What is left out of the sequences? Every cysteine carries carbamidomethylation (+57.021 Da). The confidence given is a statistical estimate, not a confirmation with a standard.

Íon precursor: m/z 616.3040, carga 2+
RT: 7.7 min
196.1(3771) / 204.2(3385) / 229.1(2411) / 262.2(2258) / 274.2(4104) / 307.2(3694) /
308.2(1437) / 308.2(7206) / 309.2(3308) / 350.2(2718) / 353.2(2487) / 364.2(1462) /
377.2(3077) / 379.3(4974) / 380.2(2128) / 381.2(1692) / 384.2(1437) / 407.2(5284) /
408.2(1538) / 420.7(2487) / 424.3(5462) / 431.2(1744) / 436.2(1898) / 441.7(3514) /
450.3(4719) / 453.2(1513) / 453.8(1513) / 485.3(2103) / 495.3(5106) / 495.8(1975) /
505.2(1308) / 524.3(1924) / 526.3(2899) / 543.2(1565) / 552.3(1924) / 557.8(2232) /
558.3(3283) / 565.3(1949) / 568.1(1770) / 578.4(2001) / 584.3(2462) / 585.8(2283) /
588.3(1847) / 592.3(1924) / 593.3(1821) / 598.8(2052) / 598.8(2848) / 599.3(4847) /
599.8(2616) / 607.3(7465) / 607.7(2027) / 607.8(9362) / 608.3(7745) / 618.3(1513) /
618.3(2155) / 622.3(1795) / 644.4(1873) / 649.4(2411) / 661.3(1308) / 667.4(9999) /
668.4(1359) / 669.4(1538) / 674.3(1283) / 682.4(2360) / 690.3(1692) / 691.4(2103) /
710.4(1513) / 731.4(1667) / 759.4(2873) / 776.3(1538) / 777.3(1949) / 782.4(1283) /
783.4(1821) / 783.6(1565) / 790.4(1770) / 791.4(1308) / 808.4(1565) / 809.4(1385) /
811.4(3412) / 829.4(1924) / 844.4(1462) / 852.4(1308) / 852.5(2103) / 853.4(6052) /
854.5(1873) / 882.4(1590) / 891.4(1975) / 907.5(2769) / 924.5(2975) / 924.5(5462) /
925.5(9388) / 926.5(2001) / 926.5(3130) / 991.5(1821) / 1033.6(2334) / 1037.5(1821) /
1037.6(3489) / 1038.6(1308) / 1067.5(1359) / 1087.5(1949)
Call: GHIAADGSVYNK
Reliability: 99%
Mods: none
Calculated mass: 1230.5993 Da
Matched intensity: 27%
Bond coverage: 7 of 11
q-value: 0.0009
Protein: Hexokinase-1 (HXK1, P04806)
Location: 412-423
Protein's organism: Saccharomyces cerevisiae
Cleavage: one end was not made by the enzyme
Peak assignments: 667.4 = y6; 607.3 = prec-18^2; 308.2 = b3; 853.4 = y8; 424.3 = y3; 924.5 = y9; 379.3 = b4; 450.3 = b5; 1037.6 = y10; 907.5 = y9-17; 649.4 = y6-18; 691.4 = b8-18; 565.3 = b6; 854.5 = y8+i; 622.3 = b7; 790.4 = b9-18; 808.4 = b9; 668.4 = y6+i; 1038.6 = y10+i; 782.4 = y7

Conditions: The sample comes from Saccharomyces cerevisiae. Label-free proteomics of vacuoles isolated from wild-type and vps35Δ (retromer-deficient) Saccharomyces cerevisiae BY4741 cells harvested at stationary phase. The aim is to identify retromer cargoes that accumulate on vacuoles when retromer fails and that promote vacuolar membrane curvature linked to lipid droplet degradation. Conditions of this sample: strain: BY4741; material: isolated vacuoles; genotype: wild type; time: stationary phase. Enzyme: trypsin. Fragment masses are of low resolution, good to about 0.5 m/z.